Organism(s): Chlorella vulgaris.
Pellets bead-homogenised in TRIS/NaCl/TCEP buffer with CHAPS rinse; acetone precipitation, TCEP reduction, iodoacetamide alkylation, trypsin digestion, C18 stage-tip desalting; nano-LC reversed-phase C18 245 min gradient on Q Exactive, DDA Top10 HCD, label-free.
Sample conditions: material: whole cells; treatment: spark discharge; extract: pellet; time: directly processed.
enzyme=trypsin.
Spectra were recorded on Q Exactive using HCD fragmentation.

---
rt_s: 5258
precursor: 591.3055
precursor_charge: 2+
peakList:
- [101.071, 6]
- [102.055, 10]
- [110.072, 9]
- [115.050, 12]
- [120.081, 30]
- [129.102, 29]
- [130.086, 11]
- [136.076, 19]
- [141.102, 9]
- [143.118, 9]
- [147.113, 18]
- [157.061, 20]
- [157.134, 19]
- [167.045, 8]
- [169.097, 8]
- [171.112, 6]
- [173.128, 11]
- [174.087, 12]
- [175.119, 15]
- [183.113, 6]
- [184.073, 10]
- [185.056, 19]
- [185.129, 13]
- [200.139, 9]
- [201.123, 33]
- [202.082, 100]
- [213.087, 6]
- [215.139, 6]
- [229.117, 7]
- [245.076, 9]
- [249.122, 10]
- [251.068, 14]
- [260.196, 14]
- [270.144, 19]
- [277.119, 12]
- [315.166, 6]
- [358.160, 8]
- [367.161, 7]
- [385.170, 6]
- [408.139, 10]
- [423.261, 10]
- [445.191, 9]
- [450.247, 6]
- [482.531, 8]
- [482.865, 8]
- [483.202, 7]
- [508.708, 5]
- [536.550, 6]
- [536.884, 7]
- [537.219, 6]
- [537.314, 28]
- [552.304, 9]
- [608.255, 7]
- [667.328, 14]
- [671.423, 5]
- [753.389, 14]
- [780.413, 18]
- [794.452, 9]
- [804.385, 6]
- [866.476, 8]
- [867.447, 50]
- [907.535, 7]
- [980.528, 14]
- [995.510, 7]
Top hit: SNISLDEYLK - secure
Formula: C52H84N12O19; Precursor mass error: -0.9 ppm; Matched intensity: 46%; Bond coverage: 8 of 9; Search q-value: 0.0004; Taxon: Chlorella vulgaris; Measured neutral mass: 1180.596 Da
Marked peaks: immonium E (102.06), y1-H2O (129.10), y1-NH3 (130.09), immonium Y (136.08), y1 (147.11), a2 (174.09), b2-H2O (184.07), b2-NH3 (185.06), b2 (202.08), y2 (260.20), b3 (315.17), int. LDE (358.16), b4-NH3 (385.17), int. DEY (408.14), y3 (423.26), int. SLDE (445.19), y4 (552.30), y5 (667.33), y6 (780.41), y7 (867.45), y8 (980.53)